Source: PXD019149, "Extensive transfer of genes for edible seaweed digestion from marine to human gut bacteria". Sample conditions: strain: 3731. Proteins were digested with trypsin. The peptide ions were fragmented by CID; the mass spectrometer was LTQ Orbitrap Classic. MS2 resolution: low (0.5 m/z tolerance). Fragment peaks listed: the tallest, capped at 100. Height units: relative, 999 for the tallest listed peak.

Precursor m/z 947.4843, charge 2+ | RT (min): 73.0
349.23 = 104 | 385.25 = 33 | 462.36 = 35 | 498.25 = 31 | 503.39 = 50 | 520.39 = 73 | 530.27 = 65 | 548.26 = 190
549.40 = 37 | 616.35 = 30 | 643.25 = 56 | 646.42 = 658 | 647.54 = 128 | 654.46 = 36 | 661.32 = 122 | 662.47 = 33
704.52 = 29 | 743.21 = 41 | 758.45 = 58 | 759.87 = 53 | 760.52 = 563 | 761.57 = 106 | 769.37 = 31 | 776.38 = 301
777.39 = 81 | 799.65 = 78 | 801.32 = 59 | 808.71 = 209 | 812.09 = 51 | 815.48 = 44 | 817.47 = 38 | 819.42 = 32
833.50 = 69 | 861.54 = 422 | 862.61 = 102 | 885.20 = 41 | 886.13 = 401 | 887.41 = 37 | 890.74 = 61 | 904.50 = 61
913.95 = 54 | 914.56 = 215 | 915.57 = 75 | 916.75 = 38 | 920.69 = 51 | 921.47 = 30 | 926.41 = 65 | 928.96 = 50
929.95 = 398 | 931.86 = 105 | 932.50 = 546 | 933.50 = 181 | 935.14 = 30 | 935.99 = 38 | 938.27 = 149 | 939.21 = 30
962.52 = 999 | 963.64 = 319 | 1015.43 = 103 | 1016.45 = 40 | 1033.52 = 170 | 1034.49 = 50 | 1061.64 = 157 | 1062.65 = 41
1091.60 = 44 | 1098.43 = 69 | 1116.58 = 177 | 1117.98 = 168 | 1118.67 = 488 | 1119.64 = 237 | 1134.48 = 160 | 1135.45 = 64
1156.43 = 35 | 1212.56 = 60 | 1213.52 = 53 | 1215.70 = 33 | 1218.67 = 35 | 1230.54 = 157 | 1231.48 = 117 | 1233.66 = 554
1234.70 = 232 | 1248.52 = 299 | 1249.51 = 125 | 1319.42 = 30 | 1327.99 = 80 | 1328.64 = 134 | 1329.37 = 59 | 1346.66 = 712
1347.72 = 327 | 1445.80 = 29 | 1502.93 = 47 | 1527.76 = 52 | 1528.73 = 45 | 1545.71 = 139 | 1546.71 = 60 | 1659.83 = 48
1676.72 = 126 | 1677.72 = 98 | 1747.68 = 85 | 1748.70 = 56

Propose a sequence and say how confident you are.
YDLGVLDGVTTNPSLMAK - 99%

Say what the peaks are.
349.23  y3
462.36  y4
520.39  a5
530.27  b5-H2O
548.26  b5
646.42  y6
647.54  y6 13C
661.32  b6
662.47  b6 13C
758.45  b7-H2O
760.52  y7
761.57  y7 13C
776.38  b7
777.39  b7 13C
808.71  y16²⁺
815.48  b8-H2O
833.50  b8
861.54  y8
862.61  y8 13C
904.50  a9
914.56  b9-H2O
915.57  b9-H2O 13C
932.50  b9
933.50  b9 13C
938.27  prec-H2O²⁺
962.52  y9
963.64  y9 13C
1033.52  b10
1034.49  b10 13C
1061.64  y10
1062.65  y10 13C
1116.58  b11-H2O
1118.67  y11
1119.64  y11 13C
1134.48  b11
1135.45  b11 13C
1215.70  y12-H2O
1230.54  b12-H2O
1231.48  b12-H2O 13C
1233.66  y12
1234.70  y12 13C
1248.52  b12
1249.51  b12 13C
1328.64  b13-NH3
1346.66  y13
1347.72  y13 13C
1445.80  y14
1502.93  y15
1527.76  b15-H2O
1545.71  b15
1546.71  b15 13C
1659.83  b16-NH3
1676.72  b16
1677.72  b16 13C

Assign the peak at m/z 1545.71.
That's b15 at m/z 1545.71, in other words the first 15 residues (YDLGVLDGVTTNPSL), charge 1+.

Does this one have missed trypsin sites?
No missed sites.

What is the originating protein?
Probable transaldolase (tal, Q8A767), residues 17 to 34.

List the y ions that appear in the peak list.
y3, y4, y6, y7, y8, y9, y10, y11, y12, y13, y14, y15 and y16.